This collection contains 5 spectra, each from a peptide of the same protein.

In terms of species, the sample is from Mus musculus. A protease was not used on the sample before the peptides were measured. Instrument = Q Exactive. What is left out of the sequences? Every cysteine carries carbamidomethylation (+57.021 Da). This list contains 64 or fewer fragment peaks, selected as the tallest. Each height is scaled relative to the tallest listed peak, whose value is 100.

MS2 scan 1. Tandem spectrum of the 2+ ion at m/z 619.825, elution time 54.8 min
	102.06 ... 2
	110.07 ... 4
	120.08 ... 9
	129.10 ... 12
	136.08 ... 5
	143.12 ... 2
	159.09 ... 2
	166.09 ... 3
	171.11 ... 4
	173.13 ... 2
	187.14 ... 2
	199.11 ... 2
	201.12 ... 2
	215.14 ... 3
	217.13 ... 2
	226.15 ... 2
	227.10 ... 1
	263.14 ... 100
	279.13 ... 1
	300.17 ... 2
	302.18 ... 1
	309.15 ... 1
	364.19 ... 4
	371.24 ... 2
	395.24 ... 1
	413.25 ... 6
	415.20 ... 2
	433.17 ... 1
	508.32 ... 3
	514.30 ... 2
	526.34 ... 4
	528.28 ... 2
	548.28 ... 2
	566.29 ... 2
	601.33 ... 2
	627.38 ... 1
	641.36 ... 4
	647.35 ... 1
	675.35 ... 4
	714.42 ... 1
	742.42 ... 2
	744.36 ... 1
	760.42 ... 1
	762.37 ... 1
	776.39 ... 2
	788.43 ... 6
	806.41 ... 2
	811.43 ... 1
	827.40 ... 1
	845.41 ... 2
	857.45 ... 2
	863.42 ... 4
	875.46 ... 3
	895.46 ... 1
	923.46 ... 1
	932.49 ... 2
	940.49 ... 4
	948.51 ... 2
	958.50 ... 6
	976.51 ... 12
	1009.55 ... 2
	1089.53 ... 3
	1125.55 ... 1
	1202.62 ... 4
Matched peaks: 166.09 -> y1 +F, 263.14 -> y2 +P, 364.19 -> y3 +T, 1125.55 -> y11, 171.11 -> b2 +IG, 413.25 -> b5 +GGK, 526.34 -> b6 +I, 641.36 -> b7 +D, 788.43 -> b8 +F, 875.46 -> b9 +S, 976.51 -> b10 +T, 395.24 -> b5-H2O, 508.32 -> b6-H2O, 857.45 -> b9-H2O, 958.50 -> b10-H2O, 528.28 -> b11-H2O++, 143.12 -> a2, 948.51 -> a10, 199.11 -> internal TP, 300.17 -> internal GGGK, 120.08 -> imm F
Likeliest peptide: IGGGKIDFSTPF [0.99]

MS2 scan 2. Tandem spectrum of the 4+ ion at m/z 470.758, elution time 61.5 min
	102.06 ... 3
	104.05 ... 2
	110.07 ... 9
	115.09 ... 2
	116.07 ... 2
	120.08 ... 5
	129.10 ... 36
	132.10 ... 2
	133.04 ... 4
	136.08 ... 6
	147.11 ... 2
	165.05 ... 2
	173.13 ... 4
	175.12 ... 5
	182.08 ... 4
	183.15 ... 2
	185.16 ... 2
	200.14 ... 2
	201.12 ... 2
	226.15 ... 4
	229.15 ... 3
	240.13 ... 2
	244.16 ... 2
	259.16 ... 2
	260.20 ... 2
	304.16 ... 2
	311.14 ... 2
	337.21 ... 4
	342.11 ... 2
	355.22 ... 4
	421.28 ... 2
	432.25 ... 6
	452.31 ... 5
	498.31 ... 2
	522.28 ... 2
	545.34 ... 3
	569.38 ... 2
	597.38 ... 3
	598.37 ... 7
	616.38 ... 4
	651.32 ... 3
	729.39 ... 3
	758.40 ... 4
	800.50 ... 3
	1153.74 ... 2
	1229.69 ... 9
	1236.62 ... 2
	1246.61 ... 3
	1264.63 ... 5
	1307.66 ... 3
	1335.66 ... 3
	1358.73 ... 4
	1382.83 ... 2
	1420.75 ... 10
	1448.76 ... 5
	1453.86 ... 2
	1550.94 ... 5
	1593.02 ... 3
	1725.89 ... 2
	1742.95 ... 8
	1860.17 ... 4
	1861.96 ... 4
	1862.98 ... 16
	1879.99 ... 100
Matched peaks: 175.12 -> y1 +R, 304.16 -> y2 +E, 432.25 -> y3 +K, 545.34 -> y4 +L, 616.38 -> y5 +A, 1229.69 -> y10, 1358.73 -> y11 +E, 1742.95 -> y14 +LRD, 522.28 -> b4, 651.32 -> b5 +E, 1264.63 -> b10, 1335.66 -> b11 +A, 1448.76 -> b12 +L, 1420.75 -> a12, 1879.99 -> prec, 102.06 -> imm E, 110.07 -> imm H
Likeliest peptide: HLRDEAREKEALKER [0.99]

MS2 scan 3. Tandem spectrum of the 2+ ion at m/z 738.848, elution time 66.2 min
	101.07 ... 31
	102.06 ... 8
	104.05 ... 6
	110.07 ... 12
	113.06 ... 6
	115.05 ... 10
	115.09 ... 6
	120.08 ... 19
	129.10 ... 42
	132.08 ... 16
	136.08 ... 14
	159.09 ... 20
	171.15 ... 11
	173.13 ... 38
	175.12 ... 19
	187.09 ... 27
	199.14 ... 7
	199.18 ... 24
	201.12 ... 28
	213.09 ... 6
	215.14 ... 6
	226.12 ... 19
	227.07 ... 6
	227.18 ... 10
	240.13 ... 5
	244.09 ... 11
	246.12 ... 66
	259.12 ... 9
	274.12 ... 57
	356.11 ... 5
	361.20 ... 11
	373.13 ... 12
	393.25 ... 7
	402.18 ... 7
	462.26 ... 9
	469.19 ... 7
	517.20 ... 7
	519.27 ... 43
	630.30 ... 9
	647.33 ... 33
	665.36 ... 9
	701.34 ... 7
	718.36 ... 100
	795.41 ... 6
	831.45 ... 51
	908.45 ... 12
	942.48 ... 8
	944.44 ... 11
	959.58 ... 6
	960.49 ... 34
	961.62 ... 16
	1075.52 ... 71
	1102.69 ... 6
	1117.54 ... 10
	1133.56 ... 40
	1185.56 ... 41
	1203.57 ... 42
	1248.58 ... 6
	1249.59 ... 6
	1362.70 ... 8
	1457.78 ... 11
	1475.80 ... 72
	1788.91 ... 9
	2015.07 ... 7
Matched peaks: 175.12 -> y1 +R, 361.20 -> y2 +W, 519.27 -> y4 +GT, 647.33 -> y5 +Q, 718.36 -> y6 +A, 831.45 -> y7 +I, 960.49 -> y8 +E, 1075.52 -> y9 +D, 1203.57 -> y10 +Q, 274.12 -> b2 +SW, 402.18 -> b3 +Q, 517.20 -> b4 +D, 630.30 -> y5-NH3, 701.34 -> y6-NH3, 942.48 -> y8-H2O, 1185.56 -> y10-H2O, 246.12 -> a2, 244.09 -> internal QD, 373.13 -> internal QDE, 101.07 -> imm Q, 102.06 -> imm E, 159.09 -> imm W
Likeliest peptide: SWQDEIAQGTWR [0.99]

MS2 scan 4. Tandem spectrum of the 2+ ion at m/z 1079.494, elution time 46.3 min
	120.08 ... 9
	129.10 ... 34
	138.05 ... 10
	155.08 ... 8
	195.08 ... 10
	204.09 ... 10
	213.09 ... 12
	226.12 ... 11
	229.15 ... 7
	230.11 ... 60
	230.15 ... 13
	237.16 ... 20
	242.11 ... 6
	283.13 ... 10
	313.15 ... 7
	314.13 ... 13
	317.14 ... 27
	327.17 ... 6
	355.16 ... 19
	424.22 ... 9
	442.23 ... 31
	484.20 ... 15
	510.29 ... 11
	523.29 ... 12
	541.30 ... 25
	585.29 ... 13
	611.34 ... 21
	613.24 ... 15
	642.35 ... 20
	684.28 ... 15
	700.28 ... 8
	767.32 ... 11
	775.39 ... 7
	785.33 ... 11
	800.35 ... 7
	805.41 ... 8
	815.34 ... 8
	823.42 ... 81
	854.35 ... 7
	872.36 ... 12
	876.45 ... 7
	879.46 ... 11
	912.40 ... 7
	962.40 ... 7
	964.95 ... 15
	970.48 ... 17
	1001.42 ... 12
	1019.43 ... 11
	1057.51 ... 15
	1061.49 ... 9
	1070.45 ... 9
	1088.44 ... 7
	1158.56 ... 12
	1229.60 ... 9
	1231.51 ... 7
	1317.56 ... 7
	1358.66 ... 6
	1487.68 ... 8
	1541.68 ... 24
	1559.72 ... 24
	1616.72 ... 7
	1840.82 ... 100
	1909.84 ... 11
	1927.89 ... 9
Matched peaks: 283.13 -> y2 +TY, 510.29 -> y4 +KV, 611.34 -> y5 +T, 823.42 -> y7 +PD, 970.48 -> y8 +F, 1057.51 -> y9 +S, 1158.56 -> y10 +T, 1229.60 -> y11 +A, 1358.66 -> y12 +E, 1487.68 -> y13 +E, 1616.72 -> y14 +E, 964.95 -> y18++, 230.11 -> b2 +TQ, 317.14 -> b3 +S, 800.35 -> b8, 805.41 -> y7-H2O, 912.40 -> y17-H2O++, 213.09 -> b2-NH3, 1317.56 -> b13-H2O, 226.12 -> internal PGA, 242.11 -> internal SPG, 313.15 -> internal QSP, 314.13 -> internal PDT, 355.16 -> internal PGAE, 484.20 -> internal PGAEE, 541.30 -> internal PDTKV, 613.24 -> internal PGAEEE, 642.35 -> internal PDTKVT, 120.08 -> imm F
Likeliest peptide: TQSPGAEEEATSFPDTKVTY [0.99]

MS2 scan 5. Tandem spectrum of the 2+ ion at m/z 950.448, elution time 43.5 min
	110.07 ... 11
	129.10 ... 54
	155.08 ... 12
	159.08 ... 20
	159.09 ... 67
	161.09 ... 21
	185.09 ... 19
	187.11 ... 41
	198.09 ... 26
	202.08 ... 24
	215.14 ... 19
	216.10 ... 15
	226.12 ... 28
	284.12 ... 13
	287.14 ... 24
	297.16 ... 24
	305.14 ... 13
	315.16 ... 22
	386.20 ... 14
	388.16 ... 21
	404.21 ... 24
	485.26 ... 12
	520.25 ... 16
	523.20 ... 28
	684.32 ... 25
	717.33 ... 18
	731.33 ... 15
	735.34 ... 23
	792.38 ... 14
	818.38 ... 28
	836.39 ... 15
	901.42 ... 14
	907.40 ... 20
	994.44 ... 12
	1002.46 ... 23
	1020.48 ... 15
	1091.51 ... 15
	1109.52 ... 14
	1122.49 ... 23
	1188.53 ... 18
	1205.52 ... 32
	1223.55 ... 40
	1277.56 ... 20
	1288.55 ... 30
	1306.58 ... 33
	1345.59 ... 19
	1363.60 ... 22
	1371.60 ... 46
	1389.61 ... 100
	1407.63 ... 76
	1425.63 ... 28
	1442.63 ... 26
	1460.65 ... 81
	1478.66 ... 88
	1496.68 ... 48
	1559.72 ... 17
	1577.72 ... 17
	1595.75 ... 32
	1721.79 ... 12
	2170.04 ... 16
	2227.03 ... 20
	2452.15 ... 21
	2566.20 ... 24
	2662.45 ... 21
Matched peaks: 161.09 -> y2 +AA, 305.14 -> y4 +GS, 404.21 -> y5 +V, 202.08 -> b2 +SN, 388.16 -> b3 +W, 792.38 -> b7, 907.40 -> b8 +D, 994.44 -> b9 +S, 1122.49 -> b10 +Q, 1223.55 -> b11 +T, 1425.63 -> b13 +TT, 1496.68 -> b14 +A, 1595.75 -> b15 +V, 287.14 -> y4-H2O, 386.20 -> y5-H2O, 1205.52 -> b11-H2O, 1306.58 -> b12-H2O, 1407.63 -> b13-H2O, 1478.66 -> b14-H2O, 1577.72 -> b15-H2O, 818.38 -> b16-NH3++, 1721.79 -> b17-H2O, 155.08 -> internal PG, 159.08 -> internal SA, 198.09 -> internal SQ-H2O, 216.10 -> internal SQ, 315.16 -> internal AVGS, 520.25 -> internal PGHLD, 110.07 -> imm H, 159.09 -> imm W
Likeliest peptide: SNWPGHLDSQTTTAVGSAA [0.99]

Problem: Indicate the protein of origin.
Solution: Synemin (Synm, Q70IV5).